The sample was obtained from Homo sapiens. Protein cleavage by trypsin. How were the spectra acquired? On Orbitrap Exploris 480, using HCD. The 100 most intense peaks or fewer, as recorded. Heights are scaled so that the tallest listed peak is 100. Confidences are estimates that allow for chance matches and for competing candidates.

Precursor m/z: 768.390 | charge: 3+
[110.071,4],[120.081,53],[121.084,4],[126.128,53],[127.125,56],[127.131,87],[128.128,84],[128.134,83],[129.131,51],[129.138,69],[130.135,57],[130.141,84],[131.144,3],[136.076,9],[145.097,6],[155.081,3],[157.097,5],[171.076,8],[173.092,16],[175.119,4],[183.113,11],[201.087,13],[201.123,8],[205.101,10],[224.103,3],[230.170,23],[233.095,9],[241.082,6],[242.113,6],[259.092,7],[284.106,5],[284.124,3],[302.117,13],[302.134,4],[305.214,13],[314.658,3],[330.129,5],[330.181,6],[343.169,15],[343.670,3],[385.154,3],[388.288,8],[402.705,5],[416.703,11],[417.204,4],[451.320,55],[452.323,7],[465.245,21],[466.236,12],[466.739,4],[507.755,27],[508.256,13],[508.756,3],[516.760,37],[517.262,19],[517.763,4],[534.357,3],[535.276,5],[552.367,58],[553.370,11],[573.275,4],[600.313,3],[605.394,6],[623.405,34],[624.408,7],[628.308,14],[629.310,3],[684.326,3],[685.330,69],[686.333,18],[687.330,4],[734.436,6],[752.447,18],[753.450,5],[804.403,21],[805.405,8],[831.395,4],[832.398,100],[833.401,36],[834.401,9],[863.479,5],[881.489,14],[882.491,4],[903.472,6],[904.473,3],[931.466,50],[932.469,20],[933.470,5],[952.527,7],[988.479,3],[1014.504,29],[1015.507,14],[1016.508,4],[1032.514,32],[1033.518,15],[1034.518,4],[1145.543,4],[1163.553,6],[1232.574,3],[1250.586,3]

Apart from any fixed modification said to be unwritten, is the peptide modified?
Yes. Modification list: a TMTpro tag on the N-terminus, carbamidomethylation on C1 and a TMTpro tag on K15.

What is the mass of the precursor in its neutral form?
The calculation (m/z − 1.00728) × 3 returns 2302.148 Da.

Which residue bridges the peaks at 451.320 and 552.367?
The two peaks differ by 101.047; this matches threonine (T), residue mass 101.048.

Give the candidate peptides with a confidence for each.
- [TMTpro]-C[Carbamidomethyl]YGFVTMSTAEEATK[TMTpro] (very high)

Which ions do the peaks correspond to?
y1 = 451.320, y2 = 552.367, y3 = 623.405, y4 = 752.447, y5 = 881.489, y6 = 952.527, b1 = 465.245, b2 = 628.308, b3 = 685.330, b4 = 832.398, b5 = 931.466, b6 = 1032.514, b7 = 1163.553, b8 = 1250.586, y2-H2O = 534.357, y3-H2O = 605.394, y4-H2O = 734.436, y5-H2O = 863.479, b6-H2O = 1014.504, b7-H2O = 1145.543, b8-H2O = 1232.574, a2 = 600.313, a4 = 804.403, a5 = 903.472, int(TA-CO) = 145.097, int(TA-H2O) = 155.081, int(TA) = 173.092, int(VT-H2O) = 183.113, int(AE) = 201.087, int(VT) = 201.123, int(TM-CO) = 205.101, int(TM) = 233.095, int(EE-H2O) = 241.082, int(EE) = 259.092, int(TAE-H2O) = 284.124, int(TAE) = 302.134, int(AEE) = 330.129, Imm-F = 120.081, Imm-Y = 136.076, whole tag = 305.214, reporter = 126.128, reporter = 127.125, reporter = 127.131, reporter = 128.128, reporter = 128.134, reporter = 129.131, reporter = 129.138, reporter = 130.135, reporter = 130.141, reporter = 131.144, Imm-F iso1 = 121.084, y1 iso1 = 452.323, y2 iso1 = 553.370, y3 iso1 = 624.408, b2 iso1 = 629.310, b3 iso1 = 686.333, b3 iso2 = 687.330, y4 iso1 = 753.450, a4 iso1 = 805.405, b4 iso1 = 833.401, b4 iso2 = 834.401, y5 iso1 = 882.491, a5 iso1 = 904.473, b5 iso1 = 932.469, b5 iso2 = 933.470, b6-H2O iso1 = 1015.507, b6-H2O iso2 = 1016.508, b6 iso1 = 1033.518, b6 iso2 = 1034.518